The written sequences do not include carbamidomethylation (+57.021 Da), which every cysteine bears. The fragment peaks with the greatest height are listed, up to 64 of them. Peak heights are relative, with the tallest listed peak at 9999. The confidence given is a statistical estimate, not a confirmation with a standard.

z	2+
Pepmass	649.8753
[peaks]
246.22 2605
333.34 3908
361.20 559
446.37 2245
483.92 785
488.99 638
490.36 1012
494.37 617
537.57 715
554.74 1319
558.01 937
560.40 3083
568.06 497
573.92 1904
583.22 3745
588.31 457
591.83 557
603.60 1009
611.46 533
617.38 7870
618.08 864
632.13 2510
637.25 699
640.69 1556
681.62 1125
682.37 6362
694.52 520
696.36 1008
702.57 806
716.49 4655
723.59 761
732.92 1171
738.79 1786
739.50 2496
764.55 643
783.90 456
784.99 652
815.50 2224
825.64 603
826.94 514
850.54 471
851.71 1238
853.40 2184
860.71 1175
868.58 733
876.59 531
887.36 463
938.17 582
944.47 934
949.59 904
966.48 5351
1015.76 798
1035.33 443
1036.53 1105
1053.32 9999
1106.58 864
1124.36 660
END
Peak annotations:
246.22 y2
333.34 y3
446.37 y4
560.40 y5
617.38 y6
716.49 y7
815.50 y8
944.47 y9
1015.76 y10
558.01 y11²⁺
583.22 b6
682.37 b7
739.50 b8
853.40 b9
966.48 b10
949.59 b10-NH3
1036.53 b11-NH3
1106.58 b12-H2O
640.69 precursor-H2O²⁺
First choice: ALVAEVVGNLSAR (prob. 99%)
Mods: none | Monoisotopic mass: 1297.7354 Da | Mass error: +0.5 ppm | Backbone bonds with an ion: 10 of 12 | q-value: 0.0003 | Neutral mass: 1297.736 Da

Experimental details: Taxon: Oryza sativa. Experimental condition: material: undifferentiated cultured cells; extract: tryptic digest. The protease here was trypsin. The mass spectrometer used for acquisition was LTQ Orbitrap. Fragments were measured at unit resolution, so match them within 0.5 m/z.